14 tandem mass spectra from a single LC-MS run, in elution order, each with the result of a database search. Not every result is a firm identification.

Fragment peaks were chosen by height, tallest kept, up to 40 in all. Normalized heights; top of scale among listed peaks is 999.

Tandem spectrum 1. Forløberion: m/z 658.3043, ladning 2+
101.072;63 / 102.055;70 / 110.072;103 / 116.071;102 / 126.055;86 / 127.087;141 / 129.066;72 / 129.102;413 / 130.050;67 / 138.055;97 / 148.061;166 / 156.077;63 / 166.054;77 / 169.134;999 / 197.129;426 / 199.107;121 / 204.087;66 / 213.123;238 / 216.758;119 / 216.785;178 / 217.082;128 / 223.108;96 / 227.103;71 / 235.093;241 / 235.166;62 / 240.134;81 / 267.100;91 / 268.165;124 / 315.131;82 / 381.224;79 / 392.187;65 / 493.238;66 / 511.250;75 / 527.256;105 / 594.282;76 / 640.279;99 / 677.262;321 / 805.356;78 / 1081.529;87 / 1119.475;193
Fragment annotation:
- 148.06: y1 +E
- 235.09: y2 +S
- 677.26: y6
- 805.36: y7 +K
- 1119.48: y10 +ANE
- 197.13: b2 +PV
- 268.17: b3 +A
- 511.25: b5 +NE
- 1081.53: b10
- 130.05: y1-H2O
- 217.08: y2-H2O
- 493.24: b5-H2O
- 169.13: a2
- 199.11: int PE-CO
- 227.10: int PE
- 315.13: int ANE
- 102.06: imm(E)
Call: PVANEKPESESE, very strong

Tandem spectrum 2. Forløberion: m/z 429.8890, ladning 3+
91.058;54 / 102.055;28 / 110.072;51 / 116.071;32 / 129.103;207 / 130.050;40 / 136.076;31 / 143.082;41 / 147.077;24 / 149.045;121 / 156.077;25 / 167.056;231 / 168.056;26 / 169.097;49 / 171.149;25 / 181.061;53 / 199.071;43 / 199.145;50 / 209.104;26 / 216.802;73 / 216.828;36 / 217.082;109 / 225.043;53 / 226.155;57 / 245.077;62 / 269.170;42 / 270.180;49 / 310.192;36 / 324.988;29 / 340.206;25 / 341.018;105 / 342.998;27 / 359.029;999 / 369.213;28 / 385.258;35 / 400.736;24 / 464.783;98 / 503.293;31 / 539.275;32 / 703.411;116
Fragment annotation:
- 503.29: y4
- 703.41: y6 +SL
- 464.78: y8++ +PK
- 310.19: y8+++
- 245.08: b2 +DE
- 129.10: y1-H2O
- 217.08: a2
- 102.06: imm(E)
Call: DEDPKSLAREK, strong

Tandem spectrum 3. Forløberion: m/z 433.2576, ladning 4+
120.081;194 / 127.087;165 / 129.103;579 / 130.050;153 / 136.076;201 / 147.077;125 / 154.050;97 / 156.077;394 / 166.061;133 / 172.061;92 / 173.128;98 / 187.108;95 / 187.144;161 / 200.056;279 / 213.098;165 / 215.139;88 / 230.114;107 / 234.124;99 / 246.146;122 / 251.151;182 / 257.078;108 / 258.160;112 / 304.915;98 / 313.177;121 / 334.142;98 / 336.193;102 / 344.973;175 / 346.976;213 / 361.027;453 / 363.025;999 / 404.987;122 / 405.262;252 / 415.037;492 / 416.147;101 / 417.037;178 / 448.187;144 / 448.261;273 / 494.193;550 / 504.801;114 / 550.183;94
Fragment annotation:
- 156.08: y1 +H
- 213.10: y2 +G
- 448.26: y8++
- 504.80: y9++ +I
- 404.99: y14++++
- 251.15: b2 +IH
Call: IHTLEKIGKREIVGH, strong

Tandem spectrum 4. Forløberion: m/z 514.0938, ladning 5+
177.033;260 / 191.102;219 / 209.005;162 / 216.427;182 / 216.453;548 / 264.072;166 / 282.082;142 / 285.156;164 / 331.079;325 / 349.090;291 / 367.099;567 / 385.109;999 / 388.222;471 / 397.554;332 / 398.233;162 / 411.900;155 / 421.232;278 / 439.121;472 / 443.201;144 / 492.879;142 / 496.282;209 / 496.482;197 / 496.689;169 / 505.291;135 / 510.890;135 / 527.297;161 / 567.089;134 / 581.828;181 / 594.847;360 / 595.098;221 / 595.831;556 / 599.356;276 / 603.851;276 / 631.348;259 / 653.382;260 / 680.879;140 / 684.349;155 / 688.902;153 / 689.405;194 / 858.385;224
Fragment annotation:
- 191.10: y2 +TA
- 603.85: y11++
- 653.38: y12++ +V
- 688.90: y13++ +A
- 505.29: y14+++ +H
- 527.30: b8++
- 595.83: b9++ +H
- 397.55: b9+++
- 631.35: b10++ +A
- 421.23: b10+++
- 680.88: b11++ +V
- 594.85: y11-H2O++
- 689.41: y13++ isotope
Call: [Acetyl]-MQKRKEPIHAVQVFGRKKTATA, weak

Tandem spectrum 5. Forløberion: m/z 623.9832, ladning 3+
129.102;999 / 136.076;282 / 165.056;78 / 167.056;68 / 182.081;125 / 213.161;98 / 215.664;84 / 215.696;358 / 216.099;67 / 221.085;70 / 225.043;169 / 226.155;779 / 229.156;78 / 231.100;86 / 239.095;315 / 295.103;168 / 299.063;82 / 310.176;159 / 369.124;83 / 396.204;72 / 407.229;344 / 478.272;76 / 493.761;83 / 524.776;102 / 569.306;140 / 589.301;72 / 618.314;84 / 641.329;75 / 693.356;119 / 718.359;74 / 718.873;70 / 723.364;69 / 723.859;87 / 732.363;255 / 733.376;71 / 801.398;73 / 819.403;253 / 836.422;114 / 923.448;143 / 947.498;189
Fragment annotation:
- 182.08: y1 +Y
- 310.18: y2 +K
- 407.23: y3 +P
- 478.27: y4 +A
- 693.36: y6 +SQ
- 923.45: y8 +TE
- 569.31: b5
- 732.36: b6 +Y
- 819.40: b7 +S
- 947.50: b8 +K
- 524.78: b9++ +T
- 589.30: b10++ +E
- 801.40: b7-H2O
- 723.36: b13-H2O++
- 836.42: b15-NH3++
- 618.31: precursor-NH3+++
- 216.10: int SQ
- 226.16: int PK
- 231.10: int TE
- 136.08: imm(Y)
Call: SPIRDYSKTESQAPKY, very strong

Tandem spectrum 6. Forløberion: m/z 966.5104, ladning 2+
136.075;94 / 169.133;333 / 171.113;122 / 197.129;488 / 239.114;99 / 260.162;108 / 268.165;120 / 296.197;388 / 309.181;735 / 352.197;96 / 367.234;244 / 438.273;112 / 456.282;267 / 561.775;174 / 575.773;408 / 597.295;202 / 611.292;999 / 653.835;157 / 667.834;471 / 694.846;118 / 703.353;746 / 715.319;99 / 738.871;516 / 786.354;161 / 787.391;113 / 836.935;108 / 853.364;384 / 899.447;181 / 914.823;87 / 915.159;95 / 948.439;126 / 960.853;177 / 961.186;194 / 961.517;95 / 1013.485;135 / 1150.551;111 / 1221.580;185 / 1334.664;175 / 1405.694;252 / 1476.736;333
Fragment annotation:
- 260.16: y3 +VAA
- 456.28: y5 +PV
- 715.32: b7
- 786.35: b8 +A
- 899.45: b9 +I
- 1013.49: b10 +N
- 1150.55: b11 +H
- 575.77: b11++
- 1221.58: b12 +A
- 611.29: b12++
- 1334.66: b13 +I
- 667.83: b13++
- 1405.69: b14 +A
- 703.35: b14++
- 1476.74: b15 +A
- 738.87: b15++
- 787.39: b16++ +P
- 836.94: b17++ +V
- 694.85: b14-NH3++
- 169.13: int PV-CO
- 171.11: int VA
- 197.13: int PV
- 268.17: int APV
- 296.20: int PVV
- 367.23: int APVV
- 136.08: imm(Y)
Call: AASYNAHAINHAIAAPVVAA, very strong

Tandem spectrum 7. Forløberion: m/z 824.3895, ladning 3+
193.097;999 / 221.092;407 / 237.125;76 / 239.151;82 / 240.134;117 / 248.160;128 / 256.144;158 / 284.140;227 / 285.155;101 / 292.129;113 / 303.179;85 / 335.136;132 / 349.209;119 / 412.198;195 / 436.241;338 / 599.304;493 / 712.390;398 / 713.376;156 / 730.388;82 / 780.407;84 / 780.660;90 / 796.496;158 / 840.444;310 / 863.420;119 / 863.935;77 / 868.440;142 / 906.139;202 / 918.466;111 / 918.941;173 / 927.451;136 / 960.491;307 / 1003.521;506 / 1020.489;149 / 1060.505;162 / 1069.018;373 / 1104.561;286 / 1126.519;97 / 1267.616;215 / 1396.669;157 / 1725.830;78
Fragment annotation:
- 248.16: y2 +TK
- 349.21: y3 +T
- 436.24: y4 +S
- 599.30: y5 +Y
- 712.39: y6 +I
- 840.44: y7 +Q
- 1003.52: y8 +Y
- 1104.56: y9 +T
- 1267.62: y10 +Y
- 1396.67: y11 +E
- 1725.83: y14 +SNK
- 863.42: y14++
- 927.45: y15++ +Q
- 1020.49: y16++ +W
- 1069.02: y17++ +P
- 221.09: b2 +GY
- 335.14: b3 +N
- 918.94: y15-NH3++
- 1060.51: y17-NH3++
- 193.10: a2
- 256.14: int PW-CO
- 284.14: int PW
- 292.13: int YQ
- 412.20: int PWQ
Call: GYNPWQSNKEYTYQIYSTTK, very strong

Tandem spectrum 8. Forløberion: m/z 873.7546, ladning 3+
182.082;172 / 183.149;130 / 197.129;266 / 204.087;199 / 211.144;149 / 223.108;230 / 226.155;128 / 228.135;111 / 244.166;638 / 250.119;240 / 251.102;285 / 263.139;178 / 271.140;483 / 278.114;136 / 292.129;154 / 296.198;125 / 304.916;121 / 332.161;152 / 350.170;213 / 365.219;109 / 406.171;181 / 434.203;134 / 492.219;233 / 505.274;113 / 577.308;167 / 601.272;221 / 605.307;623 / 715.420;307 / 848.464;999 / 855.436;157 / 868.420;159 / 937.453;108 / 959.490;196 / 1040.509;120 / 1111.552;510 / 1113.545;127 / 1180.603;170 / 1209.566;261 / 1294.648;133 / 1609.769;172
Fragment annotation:
- 244.17: y2 +PK
- 848.46: y8
- 1180.60: y11 +GFQ
- 1294.65: y12 +N
- 1609.77: y15 +ADE
- 271.14: b3 +GVN
- 434.20: b4 +Y
- 226.16: y2-H2O
- 959.49: y9-NH3
- 332.16: int VSY-H2O
- 350.17: int VSY
- 406.17: int NYQ
- 492.22: int PEGAH
- 605.31: int PEGAHI
Call: GVNYQVSYVADENGFQPEGAHIPK, strong

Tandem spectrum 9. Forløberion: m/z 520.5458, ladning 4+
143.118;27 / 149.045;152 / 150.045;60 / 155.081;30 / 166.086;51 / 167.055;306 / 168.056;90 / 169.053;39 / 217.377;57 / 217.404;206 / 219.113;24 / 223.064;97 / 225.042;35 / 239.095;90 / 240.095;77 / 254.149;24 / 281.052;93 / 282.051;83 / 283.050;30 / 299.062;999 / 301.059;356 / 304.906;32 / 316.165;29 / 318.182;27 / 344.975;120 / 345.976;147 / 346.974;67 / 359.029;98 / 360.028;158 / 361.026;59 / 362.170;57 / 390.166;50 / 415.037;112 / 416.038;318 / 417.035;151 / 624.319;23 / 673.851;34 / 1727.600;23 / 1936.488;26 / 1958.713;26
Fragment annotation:
- 166.09: y1 +F
- 155.08: b2 +PG
- 254.15: b3 +V
- 624.32: b12++
- 673.85: b13++ +V
- 318.18: y3-H2O
Call: PGVTVKDVDQHAVVKAVAVF, strong

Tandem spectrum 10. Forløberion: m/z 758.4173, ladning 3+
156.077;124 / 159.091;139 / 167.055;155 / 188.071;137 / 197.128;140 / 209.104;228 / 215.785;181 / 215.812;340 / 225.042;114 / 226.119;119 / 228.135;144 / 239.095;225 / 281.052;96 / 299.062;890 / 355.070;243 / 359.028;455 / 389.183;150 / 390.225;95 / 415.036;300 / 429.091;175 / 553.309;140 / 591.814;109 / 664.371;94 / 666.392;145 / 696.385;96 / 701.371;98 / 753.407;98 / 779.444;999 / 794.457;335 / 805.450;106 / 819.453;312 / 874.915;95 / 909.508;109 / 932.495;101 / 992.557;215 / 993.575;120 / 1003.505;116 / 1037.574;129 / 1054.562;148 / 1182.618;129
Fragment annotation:
- 779.44: y7
- 390.23: y7++
- 992.56: y9 +NV
- 228.14: b2 +VQ
- 794.46: b7
- 1054.56: b9 +PY
- 1182.62: b10 +Q
- 591.81: b10++
- 197.13: y2-H2O
- 664.37: y6-H2O
- 389.18: int PYQ
Call: VQVDRPVPYQVNVPVDRPVP, strong

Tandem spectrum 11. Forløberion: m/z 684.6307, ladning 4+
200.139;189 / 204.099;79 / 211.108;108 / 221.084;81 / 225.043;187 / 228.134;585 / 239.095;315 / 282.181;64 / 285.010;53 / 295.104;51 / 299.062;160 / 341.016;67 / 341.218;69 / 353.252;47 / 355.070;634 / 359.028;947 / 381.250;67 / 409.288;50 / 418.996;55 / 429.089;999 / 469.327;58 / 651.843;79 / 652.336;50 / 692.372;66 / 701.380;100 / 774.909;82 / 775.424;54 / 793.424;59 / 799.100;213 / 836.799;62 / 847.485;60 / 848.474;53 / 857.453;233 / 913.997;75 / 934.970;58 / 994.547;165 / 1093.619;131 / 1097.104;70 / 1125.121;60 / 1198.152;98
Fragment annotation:
- 204.10: y2 +GQ
- 847.49: y8
- 994.55: y9 +F
- 1093.62: y10 +V
- 1198.15: y21++
- 799.10: y21+++
- 836.80: y22+++ +L
- 228.13: b2 +IN
- 341.22: b3 +L
- 211.11: b2-NH3
- 200.14: a2
Call: INLPDDQYRLGKTKVFFRAGVLGQ, strong

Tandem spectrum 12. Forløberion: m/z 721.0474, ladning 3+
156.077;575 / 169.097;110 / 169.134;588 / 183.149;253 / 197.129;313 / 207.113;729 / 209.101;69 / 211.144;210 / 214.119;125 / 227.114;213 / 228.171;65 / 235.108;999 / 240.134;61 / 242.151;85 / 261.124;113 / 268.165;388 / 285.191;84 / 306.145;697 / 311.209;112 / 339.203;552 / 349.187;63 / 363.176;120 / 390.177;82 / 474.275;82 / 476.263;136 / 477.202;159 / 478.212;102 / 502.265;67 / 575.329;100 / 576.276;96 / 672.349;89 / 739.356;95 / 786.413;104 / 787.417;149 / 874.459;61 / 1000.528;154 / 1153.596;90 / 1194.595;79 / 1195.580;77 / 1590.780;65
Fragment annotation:
- 156.08: y1 +H
- 227.11: y2 +A
- 390.18: y3 +Y
- 477.20: y4 +S
- 576.28: y5 +V
- 786.41: y7 +PI
- 261.12: b2 +YP
- 209.10: y2-H2O
Call: YPGHAIVKTSFSSPIVSYAH, strong

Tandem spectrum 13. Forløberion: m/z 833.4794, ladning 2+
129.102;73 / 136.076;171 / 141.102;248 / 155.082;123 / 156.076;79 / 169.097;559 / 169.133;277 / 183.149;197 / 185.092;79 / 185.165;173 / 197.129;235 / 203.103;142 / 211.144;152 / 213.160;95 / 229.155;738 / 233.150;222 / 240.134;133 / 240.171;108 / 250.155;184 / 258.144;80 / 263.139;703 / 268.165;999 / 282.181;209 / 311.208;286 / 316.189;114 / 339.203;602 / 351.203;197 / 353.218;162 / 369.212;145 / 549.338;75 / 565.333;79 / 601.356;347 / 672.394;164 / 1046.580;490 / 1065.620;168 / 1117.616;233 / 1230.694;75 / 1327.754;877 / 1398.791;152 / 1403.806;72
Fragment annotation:
- 263.14: y2 +PF
- 1046.58: y10
- 1117.62: y11 +A
- 1230.69: y12 +I
- 1327.75: y13 +P
- 1398.79: y14 +A
- 169.10: b2 +AP
- 268.17: b3 +V
- 339.20: b4 +A
- 549.34: b6 +PI
- 1403.81: b15
- 250.16: b3-H2O
- 141.10: a2
- 240.17: a3
- 311.21: a4
- 169.13: int PV-CO
- 183.15: int PI-CO
- 197.13: int PV
- 211.14: int PI
- 240.13: int AAP
- 282.18: int API
- 353.22: int APIA
Call: APVAPIAPFARAVAAPF, strong

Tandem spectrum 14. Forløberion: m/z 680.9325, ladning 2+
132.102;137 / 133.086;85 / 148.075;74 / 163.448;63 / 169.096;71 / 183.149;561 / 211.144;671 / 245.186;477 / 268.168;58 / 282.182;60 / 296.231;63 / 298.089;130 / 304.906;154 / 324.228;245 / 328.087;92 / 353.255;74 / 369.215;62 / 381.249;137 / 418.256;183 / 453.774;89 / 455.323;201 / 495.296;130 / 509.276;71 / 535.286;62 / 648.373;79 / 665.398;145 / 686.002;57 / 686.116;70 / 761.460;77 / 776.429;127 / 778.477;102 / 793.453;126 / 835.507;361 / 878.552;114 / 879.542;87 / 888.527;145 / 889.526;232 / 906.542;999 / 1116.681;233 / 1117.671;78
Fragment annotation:
- 132.10: y1 +L
- 245.19: y2 +L
- 455.32: y4 +PL
- 211.14: b2 +LP
- 324.23: b3 +L
- 381.25: b4 +G
- 665.40: b7 +LNG
- 778.48: b8 +L
- 835.51: b9 +G
- 906.54: b10 +A
- 1116.68: b12 +PL
- 648.37: b7-NH3
- 761.46: b8-NH3
- 888.53: b10-H2O
- 183.15: a2
- 296.23: a3
- 353.26: a4
- 169.10: int AP
- 268.17: int PLG
- 282.18: int APL
- 495.30: int PLGLN
Call: LPLGLNGLGAPLLL, strong; or LPLGLNGLGAPILL, very weak
Mass alone cannot separate the I and L versions.

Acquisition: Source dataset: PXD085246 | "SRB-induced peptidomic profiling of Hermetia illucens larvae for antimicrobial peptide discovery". The sample is from Hermetia illucens. Experimental condition: material: whole larvae; time: fifth-instar larvae, 24 h after challenge; treatment: untreated control; extract: 8 M urea lysate, ultrafiltration filtrate (peptides). The experiment did not involve protease digestion of the sample. Instrument and fragmentation method: Q Exactive HF-X, HCD.